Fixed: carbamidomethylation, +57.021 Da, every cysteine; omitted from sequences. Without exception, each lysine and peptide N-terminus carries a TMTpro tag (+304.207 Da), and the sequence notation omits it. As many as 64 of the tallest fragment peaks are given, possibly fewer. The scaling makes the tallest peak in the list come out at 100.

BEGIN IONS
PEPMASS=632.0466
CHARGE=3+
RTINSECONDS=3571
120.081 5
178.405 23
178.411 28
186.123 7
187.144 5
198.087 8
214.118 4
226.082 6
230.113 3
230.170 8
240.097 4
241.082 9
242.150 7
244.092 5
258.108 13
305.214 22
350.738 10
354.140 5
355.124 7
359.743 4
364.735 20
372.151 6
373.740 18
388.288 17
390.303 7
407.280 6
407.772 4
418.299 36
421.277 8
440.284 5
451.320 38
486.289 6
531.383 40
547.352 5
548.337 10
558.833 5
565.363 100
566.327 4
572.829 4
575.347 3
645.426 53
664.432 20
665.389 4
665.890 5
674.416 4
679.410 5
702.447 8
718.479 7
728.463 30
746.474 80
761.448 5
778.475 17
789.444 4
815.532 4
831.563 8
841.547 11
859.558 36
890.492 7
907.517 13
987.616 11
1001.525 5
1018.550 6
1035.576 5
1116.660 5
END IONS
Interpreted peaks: internal-NV-CO at 186.123, internal-NV at 214.118, internal-EN-H2O at 226.082, internal-QE-CO at 230.113, internal-QE-H2O at 240.097, internal-LQ at 242.150, internal-EN at 244.092, internal-QE at 258.108, cleaved tag at 305.214, internal-QEN-H2O at 354.140, internal-QEN at 372.151, a1 at 390.303, b1 at 418.299, y1 at 451.320, b2 at 531.383, y2-H2O at 547.352, y2-NH3 at 548.337, y2 at 565.363, b3 at 645.426, y3 at 664.432, a4 at 718.479, b4-H2O at 728.463, b4 at 746.474, y4-NH3 at 761.448, y4 at 778.475, a5 at 831.563, b5-H2O at 841.547, b5 at 859.558, y5-NH3 at 890.492, y5 at 907.517, b6 at 987.616, y6-NH3 at 1018.550, y6 at 1035.576, b7 at 1116.660
Assignment: LLNTLQENVNK
Assignment confidence: confident, 99%
Modified residues: only the fixed ones
Chemical formula: C71[13C]14H146N18[15N]4O25
Theoretical neutral mass: 1893.1181 Da

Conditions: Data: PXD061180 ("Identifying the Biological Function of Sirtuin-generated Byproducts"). In terms of species, the sample is from Homo sapiens. Conditions of this sample: strain: HCT116; material: cell lysate; extract: soluble fraction after 48-58 °C heat gradient; multiplexed treatments: water control, O-acetyl-ADP-ribose, ADP-ribose, nicotinamide, NAD, AMP (1 mM each). Enzymatic digestion was performed using trypsin. Which instrument and fragmentation? Orbitrap Fusion Lumos and HCD.